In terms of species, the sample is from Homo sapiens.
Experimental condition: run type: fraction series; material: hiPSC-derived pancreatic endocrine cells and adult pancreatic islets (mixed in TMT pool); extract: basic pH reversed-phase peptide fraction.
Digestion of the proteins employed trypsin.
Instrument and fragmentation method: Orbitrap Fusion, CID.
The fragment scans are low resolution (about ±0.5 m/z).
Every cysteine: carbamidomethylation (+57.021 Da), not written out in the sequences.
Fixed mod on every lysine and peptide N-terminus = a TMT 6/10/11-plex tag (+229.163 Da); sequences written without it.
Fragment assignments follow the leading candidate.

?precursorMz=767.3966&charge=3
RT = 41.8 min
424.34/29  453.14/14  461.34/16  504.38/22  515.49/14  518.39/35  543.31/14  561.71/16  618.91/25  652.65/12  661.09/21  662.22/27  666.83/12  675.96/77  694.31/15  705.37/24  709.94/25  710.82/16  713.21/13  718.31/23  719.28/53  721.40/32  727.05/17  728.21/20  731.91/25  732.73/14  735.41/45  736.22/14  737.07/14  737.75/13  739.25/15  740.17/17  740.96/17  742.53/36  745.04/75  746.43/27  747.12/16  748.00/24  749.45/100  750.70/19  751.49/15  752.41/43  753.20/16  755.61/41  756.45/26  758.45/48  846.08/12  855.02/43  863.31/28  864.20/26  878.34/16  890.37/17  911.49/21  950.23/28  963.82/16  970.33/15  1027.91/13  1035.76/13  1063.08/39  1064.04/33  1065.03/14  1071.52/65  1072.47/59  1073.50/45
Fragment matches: y6 = 661.09 | y8 = 863.31 | y9 = 950.23 | y14++ = 727.05 | y16++ = 970.33 | b2 = 718.31 | b3++ = 424.34 | b5++ = 518.39 | b6++ = 561.71 | b7++ = 618.91 | b8++ = 675.96 | b9++ = 719.28 | b14++ = 963.82 | b15++ = 1027.91
Matches: {"MKEGMSNNSTTSISQAR": "99%"}
Modifications: only the fixed ones
Chemical formula: C87[13C]8H164N26[15N]2O33S2
Calculated mass: 2299.1666 Da
Bond coverage: 11 of 16
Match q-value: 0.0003
Measured neutral mass: 2299.168 Da
Order taken from the database: G4-M5, S12-S14, A16-R17